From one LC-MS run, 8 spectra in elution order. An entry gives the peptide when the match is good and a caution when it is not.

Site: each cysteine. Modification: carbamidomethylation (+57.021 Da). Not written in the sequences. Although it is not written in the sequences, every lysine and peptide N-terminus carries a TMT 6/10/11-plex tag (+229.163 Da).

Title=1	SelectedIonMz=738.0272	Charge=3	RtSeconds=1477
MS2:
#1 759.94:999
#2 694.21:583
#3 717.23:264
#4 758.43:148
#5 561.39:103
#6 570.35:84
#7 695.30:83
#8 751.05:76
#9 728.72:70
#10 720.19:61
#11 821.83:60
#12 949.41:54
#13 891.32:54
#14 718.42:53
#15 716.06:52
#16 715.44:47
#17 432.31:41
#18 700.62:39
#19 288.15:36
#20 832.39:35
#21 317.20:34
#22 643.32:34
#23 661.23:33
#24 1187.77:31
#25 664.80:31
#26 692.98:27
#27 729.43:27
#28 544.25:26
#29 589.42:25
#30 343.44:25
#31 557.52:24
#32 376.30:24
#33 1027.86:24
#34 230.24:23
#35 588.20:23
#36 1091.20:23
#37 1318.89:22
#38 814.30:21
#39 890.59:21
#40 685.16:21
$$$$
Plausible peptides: none found
Neutral mass: 2211.060 Da

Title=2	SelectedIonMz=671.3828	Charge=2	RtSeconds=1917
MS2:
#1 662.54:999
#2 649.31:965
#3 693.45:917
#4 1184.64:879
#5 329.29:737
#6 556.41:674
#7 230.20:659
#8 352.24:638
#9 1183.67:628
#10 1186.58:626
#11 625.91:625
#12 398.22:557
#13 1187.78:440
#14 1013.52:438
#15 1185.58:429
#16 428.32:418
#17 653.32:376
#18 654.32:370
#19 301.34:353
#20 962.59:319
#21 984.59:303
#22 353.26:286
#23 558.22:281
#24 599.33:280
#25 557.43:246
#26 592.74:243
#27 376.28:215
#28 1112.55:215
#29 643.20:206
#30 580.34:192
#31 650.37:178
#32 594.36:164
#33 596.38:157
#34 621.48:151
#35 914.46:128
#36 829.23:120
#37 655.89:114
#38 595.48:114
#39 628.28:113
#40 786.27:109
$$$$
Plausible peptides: {"VVQDLCK + a sodium ion in place of a proton (+21.982 Da) (site open)": 0.90}
Protein: Electron transfer flavoprotein subunit alpha, mitochondrial (Etfa, Q99LC5) | Taxon: Mus musculus | Neutral mass: 1340.751 Da
Assignments: {"y1": 376.28, "y3": 649.31, "y5": 914.46, "y6": 1013.52, "b1": 329.29, "b2": 428.32, "b3": 556.41, "b4": 693.45, "a1": 301.34, "precursor-18^2": 662.54, "b3 isotope": 557.43, "y3 isotope": 650.37}

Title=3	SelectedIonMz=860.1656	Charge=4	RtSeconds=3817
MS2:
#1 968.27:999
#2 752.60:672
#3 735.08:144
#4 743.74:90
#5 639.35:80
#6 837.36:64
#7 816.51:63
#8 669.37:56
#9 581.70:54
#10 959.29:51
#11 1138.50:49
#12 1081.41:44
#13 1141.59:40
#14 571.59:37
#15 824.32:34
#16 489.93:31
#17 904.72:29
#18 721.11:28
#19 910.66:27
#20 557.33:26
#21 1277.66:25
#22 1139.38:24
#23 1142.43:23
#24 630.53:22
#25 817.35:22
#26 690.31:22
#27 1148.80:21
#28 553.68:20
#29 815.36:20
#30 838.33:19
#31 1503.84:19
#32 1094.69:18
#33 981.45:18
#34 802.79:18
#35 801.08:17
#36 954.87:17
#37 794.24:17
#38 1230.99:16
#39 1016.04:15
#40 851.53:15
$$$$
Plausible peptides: {"YKVEYPVMYSTDPEN[Deamidated]GHMFNCIQR": 0.95}
Protein: Glutathione S-transferase 3, mitochondrial (Mgst3, Q9CPU4) | Taxon: Mus musculus | Neutral mass: 3436.633 Da
Assignments: {"y5": 690.31, "y6": 837.36, "y9^2": 581.70, "y10": 1277.66, "y10^2": 639.35, "y12^2": 752.60, "y19^2": 1148.80, "b4^2": 489.93, "b5": 1141.59, "b5^2": 571.59, "b7^2": 669.37, "b8^2": 735.08, "b9^2": 816.51, "b11^2": 910.66, "b15^2": 1138.50, "y12-17^2 or y12-18^2": 743.74, "y7 or b12^2": 968.27, "y6 isotope": 838.33, "b5 isotope": 1142.43}

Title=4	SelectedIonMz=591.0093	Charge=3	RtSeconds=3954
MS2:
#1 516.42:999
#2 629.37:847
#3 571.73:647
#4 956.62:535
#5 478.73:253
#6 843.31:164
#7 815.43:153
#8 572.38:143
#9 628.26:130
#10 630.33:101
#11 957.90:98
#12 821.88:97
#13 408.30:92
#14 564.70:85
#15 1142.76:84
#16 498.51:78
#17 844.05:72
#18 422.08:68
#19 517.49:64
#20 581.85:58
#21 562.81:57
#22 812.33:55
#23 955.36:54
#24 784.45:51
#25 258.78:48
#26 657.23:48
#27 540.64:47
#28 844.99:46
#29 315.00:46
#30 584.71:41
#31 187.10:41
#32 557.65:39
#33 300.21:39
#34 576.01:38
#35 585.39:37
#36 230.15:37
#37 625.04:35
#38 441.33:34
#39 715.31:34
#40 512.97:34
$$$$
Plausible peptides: {"LEQDQLWIGT[Dehydrated]K": 0.90}
Neutral mass: 1770.006 Da
Assignments: {"y2^2": 230.15, "y3": 516.42, "y3^2": 258.78, "y4": 629.37, "y5": 815.43, "y5^2": 408.30, "b4": 715.31, "b5": 843.31, "b6": 956.62, "b6^2": 478.73, "b7": 1142.76, "b7^2": 571.73, "b8^2": 628.26, "y2-18": 441.33, "b7-18^2": 562.81, "y3 isotope": 517.49, "y4 isotope": 630.33}

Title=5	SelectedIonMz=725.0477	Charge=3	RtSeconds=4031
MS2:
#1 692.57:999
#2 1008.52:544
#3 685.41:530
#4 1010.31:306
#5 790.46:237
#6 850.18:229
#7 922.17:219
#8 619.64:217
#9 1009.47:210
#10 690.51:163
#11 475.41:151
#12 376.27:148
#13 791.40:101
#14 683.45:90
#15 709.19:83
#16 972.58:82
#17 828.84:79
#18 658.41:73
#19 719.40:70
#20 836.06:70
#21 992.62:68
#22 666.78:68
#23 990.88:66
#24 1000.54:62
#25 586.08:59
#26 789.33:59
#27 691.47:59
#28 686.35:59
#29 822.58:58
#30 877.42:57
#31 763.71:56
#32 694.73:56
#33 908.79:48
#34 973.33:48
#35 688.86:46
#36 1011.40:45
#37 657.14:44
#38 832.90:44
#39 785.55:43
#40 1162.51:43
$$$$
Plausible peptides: {"TWSQGFPGGVDVSEVK and a sodium ion in place of a proton (+21.982 Da), position not fixed by the fragments": 0.90}
Neutral mass: 2172.121 Da
Assignments: {"y1": 376.27, "y2": 475.41, "y5": 790.46, "y10^2": 619.64, "y14^2": 828.84, "y15^2": 922.17, "b5": 789.33, "b11^2": 692.57, "b14^2": 850.18, "y7-18": 1008.52, "b11-18^2": 683.45, "y5 isotope": 791.40, "y7-18 isotope": 1009.47}

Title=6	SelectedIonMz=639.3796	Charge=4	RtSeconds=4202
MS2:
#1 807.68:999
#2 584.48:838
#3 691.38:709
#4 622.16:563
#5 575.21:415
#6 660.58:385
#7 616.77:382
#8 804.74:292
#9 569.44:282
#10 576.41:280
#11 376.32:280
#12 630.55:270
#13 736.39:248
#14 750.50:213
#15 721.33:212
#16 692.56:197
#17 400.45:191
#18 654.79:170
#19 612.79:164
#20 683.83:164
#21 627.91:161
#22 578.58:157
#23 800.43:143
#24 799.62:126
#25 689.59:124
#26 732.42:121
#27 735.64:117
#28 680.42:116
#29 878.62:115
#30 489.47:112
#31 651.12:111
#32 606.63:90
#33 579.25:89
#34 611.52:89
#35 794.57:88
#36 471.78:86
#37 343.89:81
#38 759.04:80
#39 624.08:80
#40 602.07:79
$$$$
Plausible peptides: {"KVITAFND[Dehydrated]GLNHLDSLK": 0.60, "KVIT[Dehydrated]AFNDGLNHLDSLK": 0.25}
Localization is not certain.
Neutral mass: 2553.489 Da
Assignments for the first candidate: {"y1": 376.32, "y2": 489.47, "y3": 576.41, "y4": 691.38, "y14^2": 878.62, "b2^2": 343.89, "b3": 799.62, "b3^2": 400.45, "b10^2": 750.50, "b11^2": 807.68, "b12^3": 584.48, "b13^3": 622.16, "b14^3": 660.58, "y4 isotope": 692.56}

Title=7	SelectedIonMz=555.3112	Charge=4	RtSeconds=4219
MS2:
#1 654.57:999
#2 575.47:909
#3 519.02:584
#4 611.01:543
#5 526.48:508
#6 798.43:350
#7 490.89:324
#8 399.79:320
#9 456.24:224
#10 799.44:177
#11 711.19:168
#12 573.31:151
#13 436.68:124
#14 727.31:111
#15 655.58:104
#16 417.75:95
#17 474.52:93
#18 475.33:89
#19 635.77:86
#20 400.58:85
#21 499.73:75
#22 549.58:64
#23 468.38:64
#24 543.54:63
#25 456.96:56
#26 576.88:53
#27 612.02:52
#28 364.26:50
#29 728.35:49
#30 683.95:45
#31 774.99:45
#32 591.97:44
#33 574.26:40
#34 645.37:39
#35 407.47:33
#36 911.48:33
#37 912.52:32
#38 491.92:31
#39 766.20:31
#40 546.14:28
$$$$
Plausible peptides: {"DDLPGALSALSDLHAHK": 0.99}
Neutral mass: 2217.216 Da | Termini: one end was not made by the enzyme
Assignments: {"y5^2": 417.75, "y7^2": 519.02, "y8^2": 575.47, "y9^2": 611.01, "y10^2": 654.57, "y10^3": 436.68, "y11^2": 711.19, "y11^3": 474.52, "y13^2": 774.99, "b3": 573.31, "b5": 727.31, "b6": 798.43, "b6^2": 399.79, "b7": 911.48, "b7^2": 456.24, "b10^2": 591.97, "b11^2": 635.77, "b8-18^2": 490.89, "b9-18^2": 526.48, "b12-18^2": 683.95, "b3 isotope": 574.26, "b5 isotope": 728.35, "b6 isotope": 799.44}

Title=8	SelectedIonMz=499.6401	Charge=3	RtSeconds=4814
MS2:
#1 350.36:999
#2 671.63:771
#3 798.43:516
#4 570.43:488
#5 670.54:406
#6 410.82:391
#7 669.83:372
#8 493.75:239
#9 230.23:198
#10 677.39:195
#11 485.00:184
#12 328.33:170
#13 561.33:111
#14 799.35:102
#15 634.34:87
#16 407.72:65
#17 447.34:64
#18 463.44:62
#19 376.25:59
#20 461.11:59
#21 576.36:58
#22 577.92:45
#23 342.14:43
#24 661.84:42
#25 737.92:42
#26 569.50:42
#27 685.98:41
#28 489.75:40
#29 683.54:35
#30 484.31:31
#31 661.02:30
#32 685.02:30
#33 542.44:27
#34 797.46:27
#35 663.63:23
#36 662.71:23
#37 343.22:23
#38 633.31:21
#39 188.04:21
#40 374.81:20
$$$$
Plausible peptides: {"LNILDTLSK, carrying a sodium ion in place of a proton (+21.982 Da) at an undetermined site": 0.90}
Neutral mass: 1495.898 Da
Assignments: {"y1": 376.25, "y2": 463.44, "y3": 576.36, "y4": 677.39, "y5^2": 407.72, "y8^2": 577.92, "b3": 570.43, "b4": 683.54, "b5^2": 410.82, "b8^2": 561.33, "a3": 542.44, "precursor-18^3": 493.75}

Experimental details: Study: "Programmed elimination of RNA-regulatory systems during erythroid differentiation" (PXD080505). The study covers Homo sapiens and Mus musculus. Sample details: material: sorted blood reticulocytes; method: TMT multiplexed, SPS-MS3 with FAIMS; fraction: BPRP fraction 08. Peptides were produced with trypsin as the protease. MS2 fragmentation method: CID. Fragments were measured at unit resolution, so match them within 0.5 m/z.